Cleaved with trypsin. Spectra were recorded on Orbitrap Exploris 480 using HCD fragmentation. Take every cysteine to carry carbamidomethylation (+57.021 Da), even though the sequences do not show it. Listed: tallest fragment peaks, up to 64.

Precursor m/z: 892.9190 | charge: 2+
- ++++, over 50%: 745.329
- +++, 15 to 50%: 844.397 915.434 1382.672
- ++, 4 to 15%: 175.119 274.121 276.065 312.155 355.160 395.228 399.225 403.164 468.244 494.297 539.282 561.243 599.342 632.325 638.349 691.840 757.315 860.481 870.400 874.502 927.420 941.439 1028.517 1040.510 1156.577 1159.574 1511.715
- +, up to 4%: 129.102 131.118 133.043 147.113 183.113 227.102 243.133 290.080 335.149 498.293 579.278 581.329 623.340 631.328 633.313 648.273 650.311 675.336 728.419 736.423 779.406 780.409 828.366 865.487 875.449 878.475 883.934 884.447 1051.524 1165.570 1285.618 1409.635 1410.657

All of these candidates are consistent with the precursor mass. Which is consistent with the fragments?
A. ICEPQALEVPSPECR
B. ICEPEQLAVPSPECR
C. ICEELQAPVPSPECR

B.

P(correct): 0.99
Fragment assignments: 745.329 [y6], 915.434 [y8], 1382.672 [y12], 844.397 [y7], 1028.517 [y9], 274.121 [b2], 355.160 [int. PEQ], 638.349 [int. PEQLAV], 403.164 [b3], 941.439 [b8], 561.243 [y4], 539.282 [int. PEQLA], 1040.510 [b9], 468.244 [int. PEQL], 757.315 [b6], 1511.715 [y13], 1156.577 [y10], 691.840 [y12^2], 870.400 [b7], 175.119 [y1], 290.080 [int. CE], 335.149 [y2], 648.273 [y5], 133.043 [Imm-C(cam)], 227.102 [int. EP], 1285.618 [y11]